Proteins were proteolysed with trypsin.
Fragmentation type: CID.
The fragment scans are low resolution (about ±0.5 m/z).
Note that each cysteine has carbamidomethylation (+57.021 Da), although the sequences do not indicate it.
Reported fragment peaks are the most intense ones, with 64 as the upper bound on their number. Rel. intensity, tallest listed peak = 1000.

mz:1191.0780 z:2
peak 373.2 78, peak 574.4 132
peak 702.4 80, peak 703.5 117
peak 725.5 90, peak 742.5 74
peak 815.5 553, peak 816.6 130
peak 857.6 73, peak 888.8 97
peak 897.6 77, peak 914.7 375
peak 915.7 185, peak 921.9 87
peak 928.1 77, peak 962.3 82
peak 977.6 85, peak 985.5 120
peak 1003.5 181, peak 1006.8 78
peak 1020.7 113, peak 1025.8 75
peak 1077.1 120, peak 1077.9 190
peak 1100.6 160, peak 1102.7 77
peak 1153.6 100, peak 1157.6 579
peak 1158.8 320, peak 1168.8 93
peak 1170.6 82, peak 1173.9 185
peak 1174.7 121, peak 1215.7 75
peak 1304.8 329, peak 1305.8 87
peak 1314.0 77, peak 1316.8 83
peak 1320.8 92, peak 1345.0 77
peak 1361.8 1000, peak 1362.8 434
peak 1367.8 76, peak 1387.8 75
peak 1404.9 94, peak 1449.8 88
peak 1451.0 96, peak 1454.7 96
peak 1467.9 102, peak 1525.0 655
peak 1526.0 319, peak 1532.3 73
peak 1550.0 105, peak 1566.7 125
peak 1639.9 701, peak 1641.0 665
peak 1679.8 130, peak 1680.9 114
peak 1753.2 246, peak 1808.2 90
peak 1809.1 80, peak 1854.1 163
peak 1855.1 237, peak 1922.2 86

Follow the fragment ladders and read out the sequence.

Taking the precursor at m/z 1191.0780 with its charge of 2+, we get a neutral mass of 2380.141 Da.

y ladder (C-terminus first), start = water + proton (19.018):
y(n) 373.2: +354.2 = a stretch that the mass alone does not identify
y(n) 574.4: +201.2 = possibly N + S (order not shown)
y(n) 702.4: +128.0 = K/Q
y(n) 815.5: +113.1 = L/I
y(n) 914.7: +99.2 = V
y(n) 1100.6: +185.9 = W
y(n) 1157.6: +57.0 = G
y(n) 1304.8: +147.2 = F
y(n) 1361.8: +57.0 = G
y(n) 1525.0: +163.2 = Y
y(n) 1639.9: +114.9 = D
y(n) 1753.2: +113.3 = L/I
y(n) 1854.1: +100.9 = T
Difference between MH+ and the last y ion: 527.0 = a stretch that the mass alone does not identify

Take a proton (1.007) as the start and read the b series from the N-terminus:
b(n) 742.5: +741.5 = a stretch that the mass alone does not identify
b(n) 857.6: +115.1 = D
b(n) 1020.7: +163.1 = Y
b(n) 1467.9: +447.2 = a stretch that the mass alone does not identify
b(n) 1566.7: +98.8 = V
b(n) 1679.8: +113.1 = L/I
b(n) 1808.2: +128.4 = K/Q
b(n) 1922.2: +114.0 = N

The complement of y 373.2 lies 86.8 from b 1922.2: S

So far the sequence reads [527.0 Da]TLDYGFGWVL(K/Q)NS[354.2 Da], with masses in place of the unread parts. Read L as L or I.

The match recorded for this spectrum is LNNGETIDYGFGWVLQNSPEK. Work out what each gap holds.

527.0: LNNGE, 527.234 by calculation
354.2: PEK, 354.190 by calculation
The whole peptide comes to 2380.134 Da, against 2380.141 measured.

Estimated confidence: confident
Peak identities:
- 373.2: y3
- 574.4: y5
- 702.4: y6
- 725.5: b7-NH3
- 742.5: b7
- 815.5: y7
- 816.6: y7 13C
- 857.6: b8
- 897.6: y8-NH3
- 914.7: y8
- 915.7: y8 13C
- 1003.5: b9-NH3
- 1020.7: b9
- 1077.9: y19 2+
- 1100.6: y9
- 1157.6: y10
- 1158.8: y10 13C
- 1304.8: y11
- 1305.8: y11 13C
- 1361.8: y12
- 1362.8: y12 13C
- 1449.8: b13-H2O
- 1467.9: b13
- 1525.0: y13
- 1526.0: y13 13C
- 1550.0: b14-NH3
- 1566.7: b14
- 1639.9: y14
- 1641.0: y14 13C
- 1679.8: b15
- 1680.9: b15 13C
- 1753.2: y15
- 1808.2: b16
- 1809.1: b16 13C
- 1854.1: y16
- 1922.2: b17